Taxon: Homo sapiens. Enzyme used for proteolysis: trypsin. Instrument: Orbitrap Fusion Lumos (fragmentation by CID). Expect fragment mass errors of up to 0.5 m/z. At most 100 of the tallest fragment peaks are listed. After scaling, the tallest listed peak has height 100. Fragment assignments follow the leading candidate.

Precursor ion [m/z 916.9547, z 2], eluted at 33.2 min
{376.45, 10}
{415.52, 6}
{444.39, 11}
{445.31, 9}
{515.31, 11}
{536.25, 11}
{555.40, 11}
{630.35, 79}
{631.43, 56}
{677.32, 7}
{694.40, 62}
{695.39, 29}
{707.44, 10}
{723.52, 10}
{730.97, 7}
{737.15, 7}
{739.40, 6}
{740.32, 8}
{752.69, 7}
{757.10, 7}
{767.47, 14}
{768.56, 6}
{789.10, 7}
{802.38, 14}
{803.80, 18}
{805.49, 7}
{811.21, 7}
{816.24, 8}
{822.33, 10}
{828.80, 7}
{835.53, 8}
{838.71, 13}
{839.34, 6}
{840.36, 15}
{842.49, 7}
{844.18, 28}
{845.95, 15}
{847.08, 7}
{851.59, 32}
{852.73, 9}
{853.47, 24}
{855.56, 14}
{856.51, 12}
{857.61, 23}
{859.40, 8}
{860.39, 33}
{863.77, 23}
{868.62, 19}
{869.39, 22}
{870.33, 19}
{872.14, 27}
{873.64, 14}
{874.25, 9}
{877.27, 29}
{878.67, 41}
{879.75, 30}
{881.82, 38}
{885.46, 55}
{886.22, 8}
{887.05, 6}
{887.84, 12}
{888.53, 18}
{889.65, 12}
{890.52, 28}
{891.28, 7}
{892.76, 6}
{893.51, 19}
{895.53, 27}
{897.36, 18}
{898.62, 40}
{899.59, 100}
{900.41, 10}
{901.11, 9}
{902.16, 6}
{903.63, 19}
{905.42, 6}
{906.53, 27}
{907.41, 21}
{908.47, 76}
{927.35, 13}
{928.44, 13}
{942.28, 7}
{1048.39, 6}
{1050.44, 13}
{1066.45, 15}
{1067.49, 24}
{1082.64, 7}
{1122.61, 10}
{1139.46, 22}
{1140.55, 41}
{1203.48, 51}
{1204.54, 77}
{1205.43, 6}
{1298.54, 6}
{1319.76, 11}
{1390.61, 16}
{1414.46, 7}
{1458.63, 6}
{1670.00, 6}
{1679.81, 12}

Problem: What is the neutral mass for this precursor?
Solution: 1831.895 Da, where the mass equals 2 times (m/z − 1.00728).

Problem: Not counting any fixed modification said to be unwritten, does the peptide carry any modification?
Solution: Yes, record a TMT 6/10/11-plex tag on the N-terminus, carbamidomethylation on C6, carbamidomethylation on C11 and a TMT 6/10/11-plex tag on K12.

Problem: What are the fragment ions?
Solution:
376.45 → y(1)
444.39 → b(2)
515.31 → b(3)
536.25 → y(2)
630.35 → b(4)
677.32 → y(4)-NH3
694.40 → y(4)
695.39 → y(4) isotope
739.40 → a(5)
767.47 → b(5)
768.56 → b(5) isotope
888.53 → y(6)-H2O
889.65 → y(6)-H2O isotope
906.53 → y(6)
927.35 → b(6)
1048.39 → y(7)-H2O
1066.45 → y(7)
1139.46 → b(8)
1203.48 → y(8)

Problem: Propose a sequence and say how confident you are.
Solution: (tmt)-TIADHC(cam)PDSAC(cam)K(tmt)
Assignment confidence: 99%

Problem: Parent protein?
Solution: Catenin alpha-1 (CTNNA1, P35221), residues 762 to 773.

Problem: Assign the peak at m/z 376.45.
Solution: m/z 376.45 is assigned as y(1), that is, the last residue (K), charge 1+.